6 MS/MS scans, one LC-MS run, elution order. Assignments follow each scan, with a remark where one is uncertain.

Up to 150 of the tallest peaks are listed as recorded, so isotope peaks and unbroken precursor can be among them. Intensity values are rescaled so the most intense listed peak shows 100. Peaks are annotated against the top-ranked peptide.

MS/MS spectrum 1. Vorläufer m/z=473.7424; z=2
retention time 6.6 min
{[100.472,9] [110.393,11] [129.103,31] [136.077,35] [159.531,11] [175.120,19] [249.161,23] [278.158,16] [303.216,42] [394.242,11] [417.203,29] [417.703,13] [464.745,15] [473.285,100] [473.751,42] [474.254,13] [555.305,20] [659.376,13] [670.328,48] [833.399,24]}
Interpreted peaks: imm. Y at 136.077, y1 at 175.120, a2 at 249.161, y4^2+ at 278.158, y2 at 303.216, y6^2+ at 417.203, y6^2+ 13C at 417.703, precursor-H2O^2+ at 464.745, y4 at 555.305, y5 at 670.328, y6 at 833.399
Assignment: IYDHDKR
Confidence: 0.95
Calculated mass: 945.4668 Da
Intensity explained: 54%
Backbone bonds with an ion: 5 of 6
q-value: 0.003

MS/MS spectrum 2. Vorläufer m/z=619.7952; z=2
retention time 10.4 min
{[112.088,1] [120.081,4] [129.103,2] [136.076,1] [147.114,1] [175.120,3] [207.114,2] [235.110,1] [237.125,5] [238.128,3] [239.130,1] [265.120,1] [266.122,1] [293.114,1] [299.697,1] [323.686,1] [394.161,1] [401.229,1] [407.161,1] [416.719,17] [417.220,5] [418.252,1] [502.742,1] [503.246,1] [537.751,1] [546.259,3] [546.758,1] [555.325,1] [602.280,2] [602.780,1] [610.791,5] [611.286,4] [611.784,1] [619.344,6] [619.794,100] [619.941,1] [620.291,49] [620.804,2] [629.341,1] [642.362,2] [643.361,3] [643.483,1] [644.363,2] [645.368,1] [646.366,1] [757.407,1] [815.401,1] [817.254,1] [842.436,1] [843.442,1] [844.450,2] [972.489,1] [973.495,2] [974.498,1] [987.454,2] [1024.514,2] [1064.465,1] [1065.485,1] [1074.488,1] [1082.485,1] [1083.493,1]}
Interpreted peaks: imm. R-NH3 at 112.088, imm. F at 120.081, y1 at 175.120, a2 at 207.114, b2 at 235.110, y5^2+ at 323.686, y3-NH3 at 401.229, b4 at 407.161, y7^2+ at 416.719, y7^2+ 13C at 417.220, y3 at 418.252, y9^2+ at 502.742, y9^2+ 13C at 503.246, y10-NH3^2+ at 537.751, y10^2+ at 546.259, y10^2+ 13C at 546.758, precursor-H2O^2+ at 610.791, precursor^2+ at 619.794, precursor^2+ 13C at 620.291, y5-NH3 at 629.341, y5 at 646.366, y7-NH3 at 815.401, y9-NH3 at 987.454, b10 at 1064.465, y10-NH3 at 1074.488
Assignment: FSGDGEEVSRR
Confidence: 0.90
Calculated mass: 1237.5687 Da
Intensity explained: 79%
Backbone bonds with an ion: 6 of 10
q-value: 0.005

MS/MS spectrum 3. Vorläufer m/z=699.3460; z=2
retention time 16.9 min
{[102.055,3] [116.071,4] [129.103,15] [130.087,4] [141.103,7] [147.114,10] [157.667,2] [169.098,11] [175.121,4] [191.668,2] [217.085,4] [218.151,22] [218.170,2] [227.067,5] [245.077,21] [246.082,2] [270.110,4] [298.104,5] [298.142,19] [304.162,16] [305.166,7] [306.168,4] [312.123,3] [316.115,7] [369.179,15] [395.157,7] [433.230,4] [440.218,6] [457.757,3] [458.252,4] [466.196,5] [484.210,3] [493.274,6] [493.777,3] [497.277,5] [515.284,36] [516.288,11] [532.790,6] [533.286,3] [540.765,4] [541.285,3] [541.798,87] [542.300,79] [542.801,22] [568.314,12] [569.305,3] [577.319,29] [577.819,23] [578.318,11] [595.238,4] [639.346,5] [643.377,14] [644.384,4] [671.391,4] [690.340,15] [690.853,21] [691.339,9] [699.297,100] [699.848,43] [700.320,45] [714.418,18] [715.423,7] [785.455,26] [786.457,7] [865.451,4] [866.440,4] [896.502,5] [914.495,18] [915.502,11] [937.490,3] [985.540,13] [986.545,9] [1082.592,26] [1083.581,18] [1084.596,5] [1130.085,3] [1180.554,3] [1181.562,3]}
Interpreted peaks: none
Assignment: unassigned

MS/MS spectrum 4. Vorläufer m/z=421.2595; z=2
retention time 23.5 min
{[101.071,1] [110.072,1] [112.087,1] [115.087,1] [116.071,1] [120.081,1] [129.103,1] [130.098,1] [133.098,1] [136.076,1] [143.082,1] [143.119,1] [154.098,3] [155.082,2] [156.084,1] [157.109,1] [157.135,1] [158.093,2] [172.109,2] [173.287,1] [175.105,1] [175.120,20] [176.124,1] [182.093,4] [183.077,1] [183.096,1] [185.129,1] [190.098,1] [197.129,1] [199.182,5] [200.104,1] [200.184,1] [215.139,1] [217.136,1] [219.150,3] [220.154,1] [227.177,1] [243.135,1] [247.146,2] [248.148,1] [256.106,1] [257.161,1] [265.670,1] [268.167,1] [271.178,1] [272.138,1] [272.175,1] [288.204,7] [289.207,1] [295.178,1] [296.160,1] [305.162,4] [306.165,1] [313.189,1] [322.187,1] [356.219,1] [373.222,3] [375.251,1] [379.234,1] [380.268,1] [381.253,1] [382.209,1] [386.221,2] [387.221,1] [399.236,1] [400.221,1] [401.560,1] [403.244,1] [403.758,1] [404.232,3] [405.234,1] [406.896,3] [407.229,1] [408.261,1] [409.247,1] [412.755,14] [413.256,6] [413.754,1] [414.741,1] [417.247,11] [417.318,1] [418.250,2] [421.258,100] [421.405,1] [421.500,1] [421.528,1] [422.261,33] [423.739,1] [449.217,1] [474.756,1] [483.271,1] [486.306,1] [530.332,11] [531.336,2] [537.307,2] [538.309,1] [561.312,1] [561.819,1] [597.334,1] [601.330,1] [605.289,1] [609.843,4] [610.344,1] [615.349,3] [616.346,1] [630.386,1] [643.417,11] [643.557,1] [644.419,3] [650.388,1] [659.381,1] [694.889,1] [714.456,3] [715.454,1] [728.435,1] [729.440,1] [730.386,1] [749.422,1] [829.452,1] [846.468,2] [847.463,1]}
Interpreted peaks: imm. R-NH3 at 112.087, y1-H2O at 157.109, y1-NH3 at 158.093, y1 at 175.120, y1 13C at 176.124, a2 at 199.182, a2 13C at 200.184, b2 at 227.177, y2 at 272.175, b3 at 356.219, y3 at 373.222, y4 at 486.306, y5-H2O at 597.334, y5 at 615.349, y6 at 728.435, y6 13C at 729.440
Assignment: LLELTPR
Confidence: 0.85
Calculated mass: 840.5069 Da
Intensity explained: 12%
Backbone bonds with an ion: 6 of 6
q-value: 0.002

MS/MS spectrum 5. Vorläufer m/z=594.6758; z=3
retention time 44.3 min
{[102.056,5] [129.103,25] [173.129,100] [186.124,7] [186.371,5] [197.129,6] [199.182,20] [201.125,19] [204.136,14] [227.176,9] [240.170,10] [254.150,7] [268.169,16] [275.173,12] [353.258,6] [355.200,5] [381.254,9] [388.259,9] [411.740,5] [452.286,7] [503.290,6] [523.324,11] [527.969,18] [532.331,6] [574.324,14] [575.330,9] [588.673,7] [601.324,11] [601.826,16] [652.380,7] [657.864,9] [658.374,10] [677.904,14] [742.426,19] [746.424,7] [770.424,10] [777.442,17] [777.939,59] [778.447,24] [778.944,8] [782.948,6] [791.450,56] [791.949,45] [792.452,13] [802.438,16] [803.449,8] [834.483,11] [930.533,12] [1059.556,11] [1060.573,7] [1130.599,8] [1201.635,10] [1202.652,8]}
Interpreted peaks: none
Assignment: no reliable match

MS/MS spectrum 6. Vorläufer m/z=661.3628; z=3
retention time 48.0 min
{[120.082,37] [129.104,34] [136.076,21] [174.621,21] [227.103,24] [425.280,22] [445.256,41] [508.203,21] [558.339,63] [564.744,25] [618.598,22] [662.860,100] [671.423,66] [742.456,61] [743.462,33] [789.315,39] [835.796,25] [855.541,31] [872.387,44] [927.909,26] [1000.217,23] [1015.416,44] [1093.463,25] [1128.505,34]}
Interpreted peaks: none
Assignment: unassigned

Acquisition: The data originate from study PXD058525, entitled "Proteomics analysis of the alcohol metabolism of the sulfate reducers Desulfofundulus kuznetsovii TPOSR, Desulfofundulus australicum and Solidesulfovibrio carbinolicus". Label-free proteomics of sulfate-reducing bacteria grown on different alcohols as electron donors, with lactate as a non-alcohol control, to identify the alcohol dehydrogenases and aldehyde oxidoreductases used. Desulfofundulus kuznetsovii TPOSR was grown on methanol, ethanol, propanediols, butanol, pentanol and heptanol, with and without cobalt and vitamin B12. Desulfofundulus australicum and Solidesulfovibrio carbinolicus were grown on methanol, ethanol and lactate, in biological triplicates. Recorded for this sample: material: cells; genotype: wild type; treatment: electron donor: methanol; dose: 20 mM; medium: sulfate basal medium with cobalt and vitamin B12; time: mid-exponential phase. The digest was prepared with trypsin. Measured on Orbitrap Exploris 480 (HCD).